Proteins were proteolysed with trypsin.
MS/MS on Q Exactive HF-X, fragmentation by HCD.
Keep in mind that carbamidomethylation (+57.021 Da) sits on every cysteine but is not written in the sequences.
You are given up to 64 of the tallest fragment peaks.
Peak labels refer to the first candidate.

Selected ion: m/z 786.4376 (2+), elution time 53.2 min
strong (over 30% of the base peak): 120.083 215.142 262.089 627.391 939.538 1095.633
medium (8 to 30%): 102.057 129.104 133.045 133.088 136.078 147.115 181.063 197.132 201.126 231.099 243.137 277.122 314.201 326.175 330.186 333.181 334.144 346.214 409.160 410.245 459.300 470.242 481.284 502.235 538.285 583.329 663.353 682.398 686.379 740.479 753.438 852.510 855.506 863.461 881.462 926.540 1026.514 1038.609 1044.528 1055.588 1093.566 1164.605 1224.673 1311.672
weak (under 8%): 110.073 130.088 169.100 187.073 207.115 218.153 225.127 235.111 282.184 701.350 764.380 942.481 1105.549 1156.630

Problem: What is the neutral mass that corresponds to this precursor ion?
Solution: 1570.861 Da, which is the difference m/z − 1.00728 multiplied by 2.

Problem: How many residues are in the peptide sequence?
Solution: 15 amino acid residues.

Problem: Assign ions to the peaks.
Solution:
147.115: y_1 +K
333.181: y_3 +GE
470.242: y_4 +H
583.329: y_5 +L
682.398: y_6 +V
753.438: y_7 +A
852.510: y_8 +V
939.538: y_9 +S
1038.609: y_10 +V
1095.633: y_11 +G
1224.673: y_12 +E
686.379: y_13^2+ +F
201.126: b_2 +LS
129.104: y_1-18
130.088: y_1-17
330.186: b_3-18
334.144: int(FEG)
102.057: immonium E
110.073: immonium H
120.083: immonium F

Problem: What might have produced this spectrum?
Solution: LSFEGVSVAVLHGEK
Match probability: 0.99
Alternatives: n/a
Looks chimeric with: EITPGHFVYCTEADIPALQAK, charge 3, m/z 787.40; its peaks: y_2 218.153, b_2 243.137, y_3 346.214, y_4 459.300, y_6 627.391, y_7 740.479, y_8 855.506, b_8 881.462, y_9 926.540, b_9 1044.528, y_10 1055.588, y_11 1156.630